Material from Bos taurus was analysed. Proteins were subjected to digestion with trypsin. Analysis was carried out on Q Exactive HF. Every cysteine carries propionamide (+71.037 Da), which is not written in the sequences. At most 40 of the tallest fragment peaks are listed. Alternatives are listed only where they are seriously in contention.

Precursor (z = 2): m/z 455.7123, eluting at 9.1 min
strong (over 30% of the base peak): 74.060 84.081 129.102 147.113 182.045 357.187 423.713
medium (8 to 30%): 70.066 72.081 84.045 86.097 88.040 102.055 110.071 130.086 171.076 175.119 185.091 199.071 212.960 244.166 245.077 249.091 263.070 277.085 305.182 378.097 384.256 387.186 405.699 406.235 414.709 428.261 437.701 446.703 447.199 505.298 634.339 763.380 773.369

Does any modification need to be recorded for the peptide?
Yes. On the peptide: oxidation on M1.

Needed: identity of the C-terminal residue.
Lysine (K)

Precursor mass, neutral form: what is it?
909.410 Da, calculated as (m/z − 1.00728) × 2.

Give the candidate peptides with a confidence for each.
M(+15.99)EEVTGTK
Certainty: 99%
Could also be: none found

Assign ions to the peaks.
ion	m/z
y1	147.113
y3	305.182
y5	505.298
y6	634.339
y7	763.380
b2	277.085
y1-H2O	129.102
y1-NH3	130.086
a2	249.091
prec-CH4SO^2	423.713
prec-H2O^2	446.703
prec-NH3^2	447.199
int EVTG	387.186
imm(V)	72.081
imm(T)	74.060
imm(E-H2O)	84.045
imm(K-NH3)	84.081
imm(E)	102.055

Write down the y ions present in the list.
y1, y3, y5, y6 and y7.